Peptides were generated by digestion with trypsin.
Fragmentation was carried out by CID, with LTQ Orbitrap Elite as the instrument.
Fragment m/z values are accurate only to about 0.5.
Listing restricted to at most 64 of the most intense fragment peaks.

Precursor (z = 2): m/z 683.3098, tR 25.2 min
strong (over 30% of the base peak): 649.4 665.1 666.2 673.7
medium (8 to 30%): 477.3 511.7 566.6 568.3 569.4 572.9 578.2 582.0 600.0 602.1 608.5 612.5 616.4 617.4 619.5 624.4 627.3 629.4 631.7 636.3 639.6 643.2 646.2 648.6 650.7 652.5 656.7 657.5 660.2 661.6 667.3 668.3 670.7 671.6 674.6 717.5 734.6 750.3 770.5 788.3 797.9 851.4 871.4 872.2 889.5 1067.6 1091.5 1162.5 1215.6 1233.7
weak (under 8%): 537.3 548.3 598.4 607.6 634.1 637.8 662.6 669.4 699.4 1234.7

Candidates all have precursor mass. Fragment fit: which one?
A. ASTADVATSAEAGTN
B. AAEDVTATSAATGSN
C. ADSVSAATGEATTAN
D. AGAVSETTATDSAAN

It's D: AGAVSETTATDSAAN. Number of matched b and y ions: 5 for A, 2 for B, 5 for C and 13 for D.

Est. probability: 0.99
Fragment matches: 477.3 y5; 578.2 y6; 649.4 y7; 750.3 y8; 851.4 y9; 1067.6 y11; 616.4 b7; 717.5 b8; 788.3 b9; 889.5 b10; 1091.5 b12; 1162.5 b13; 1233.7 b14; 598.4 b7-H2O; 699.4 b8-H2O; 770.5 b9-H2O; 871.4 b10-H2O; 1215.6 b14-H2O; 1234.7 b14 M+1